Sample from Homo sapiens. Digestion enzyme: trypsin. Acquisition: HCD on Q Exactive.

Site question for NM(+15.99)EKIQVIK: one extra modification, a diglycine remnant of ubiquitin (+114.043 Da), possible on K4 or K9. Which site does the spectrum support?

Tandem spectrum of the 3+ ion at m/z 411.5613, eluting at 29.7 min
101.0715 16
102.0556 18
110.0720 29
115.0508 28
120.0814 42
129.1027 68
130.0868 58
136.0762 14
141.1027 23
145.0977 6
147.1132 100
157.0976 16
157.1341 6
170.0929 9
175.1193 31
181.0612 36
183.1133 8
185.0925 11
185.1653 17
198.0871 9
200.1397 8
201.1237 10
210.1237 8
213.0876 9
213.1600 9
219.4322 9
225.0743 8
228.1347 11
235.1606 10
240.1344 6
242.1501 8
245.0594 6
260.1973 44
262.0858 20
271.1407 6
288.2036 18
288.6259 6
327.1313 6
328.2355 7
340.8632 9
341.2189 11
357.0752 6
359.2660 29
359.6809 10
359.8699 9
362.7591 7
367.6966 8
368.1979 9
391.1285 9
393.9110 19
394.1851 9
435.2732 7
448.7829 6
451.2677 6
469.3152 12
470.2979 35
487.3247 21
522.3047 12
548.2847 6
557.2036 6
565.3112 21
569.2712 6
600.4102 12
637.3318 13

Judged by y1 at 147.1132, y2 at 260.1973 and y3 at 359.2660, the fit is to K4 and not to K9. The location is K4: NM(+15.99)EK(+114.04)IQVIK.

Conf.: 99%
Fragment ions: Imm-Q (101.0715), Imm-E (102.0556), y1-H2O (129.1027), y1-NH3 (130.0868), y1 (147.1132), b2-CH4SO (198.0871), b2-NH3 (245.0594), y2 (260.1973), b2 (262.0858), b3-CH4SO (327.1313), internal-IQV (341.2189), y3 (359.2660), b3 (391.1285), y4-H2O (469.3152), y4-NH3 (470.2979), y4 (487.3247), b4-CH4SO (569.2712), y5 (600.4102)